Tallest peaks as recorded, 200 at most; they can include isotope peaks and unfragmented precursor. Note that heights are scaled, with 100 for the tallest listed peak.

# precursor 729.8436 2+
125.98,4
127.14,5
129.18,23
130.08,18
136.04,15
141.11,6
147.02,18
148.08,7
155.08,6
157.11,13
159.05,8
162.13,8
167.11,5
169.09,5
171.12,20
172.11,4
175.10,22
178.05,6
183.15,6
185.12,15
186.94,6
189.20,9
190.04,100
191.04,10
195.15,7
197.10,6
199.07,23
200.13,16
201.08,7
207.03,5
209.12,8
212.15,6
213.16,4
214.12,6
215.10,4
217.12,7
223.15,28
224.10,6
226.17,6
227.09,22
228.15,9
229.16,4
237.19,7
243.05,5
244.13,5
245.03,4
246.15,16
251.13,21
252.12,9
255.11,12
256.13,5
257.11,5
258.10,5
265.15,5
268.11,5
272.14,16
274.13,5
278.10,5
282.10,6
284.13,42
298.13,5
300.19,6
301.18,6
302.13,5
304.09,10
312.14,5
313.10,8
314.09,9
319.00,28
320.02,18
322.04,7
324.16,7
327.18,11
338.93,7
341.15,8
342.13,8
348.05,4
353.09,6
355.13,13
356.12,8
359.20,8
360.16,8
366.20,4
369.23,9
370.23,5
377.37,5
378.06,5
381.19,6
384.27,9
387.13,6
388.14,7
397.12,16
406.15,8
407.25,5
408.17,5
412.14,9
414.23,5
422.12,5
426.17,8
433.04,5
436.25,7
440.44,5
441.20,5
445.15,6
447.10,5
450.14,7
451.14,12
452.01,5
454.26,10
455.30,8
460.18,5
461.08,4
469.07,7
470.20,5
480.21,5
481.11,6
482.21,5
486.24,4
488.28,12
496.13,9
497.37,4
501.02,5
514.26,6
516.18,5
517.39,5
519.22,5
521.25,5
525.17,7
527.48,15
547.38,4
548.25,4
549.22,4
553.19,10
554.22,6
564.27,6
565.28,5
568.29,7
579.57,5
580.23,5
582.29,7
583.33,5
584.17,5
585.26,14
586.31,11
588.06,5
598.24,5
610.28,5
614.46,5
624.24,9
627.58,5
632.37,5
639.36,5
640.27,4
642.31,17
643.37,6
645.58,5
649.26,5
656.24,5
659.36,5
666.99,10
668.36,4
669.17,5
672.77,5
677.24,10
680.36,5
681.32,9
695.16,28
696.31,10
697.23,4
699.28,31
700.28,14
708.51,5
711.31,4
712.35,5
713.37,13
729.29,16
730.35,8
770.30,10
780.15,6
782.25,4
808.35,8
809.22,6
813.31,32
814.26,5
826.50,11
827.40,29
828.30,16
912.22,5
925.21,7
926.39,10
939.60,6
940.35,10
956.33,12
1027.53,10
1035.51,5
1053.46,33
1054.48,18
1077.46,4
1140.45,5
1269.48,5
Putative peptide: [Acetyl]-M[Oxidation]ESPEGAGPGEIVK
Chance of being right: 0.99
Molecular formula: C61H99N15O24S | Monoisotopic mass: 1457.6708 Da | Intensity explained: 22% | Bonds covered: 12 of 13
Annotation: 147.02 (y1), 246.15 (y2), 359.20 (y3), 488.28 (y4), 642.31 (y6), 699.28 (y7), 770.30 (y8), 827.40 (y9), 956.33 (y10), 1053.46 (y11), 190.04 (b1), 319.00 (b2), 406.15 (b3), 681.32 (y7-H2O), 1035.51 (y11-H2O), 378.06 (a3), 643.37 (y6 M+1), 700.28 (y7 M+1), 828.30 (y9 M+1), 1054.48 (y11 M+1)

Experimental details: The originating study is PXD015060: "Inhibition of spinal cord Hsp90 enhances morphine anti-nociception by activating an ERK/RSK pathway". The material is from Mus musculus. Sample conditions: material: spinal cord lysate; extract: SDS-PAGE gel slice, in-gel trypsin digest. Run on Orbitrap Fusion Lumos. Expect fragment mass errors of up to 0.5 m/z.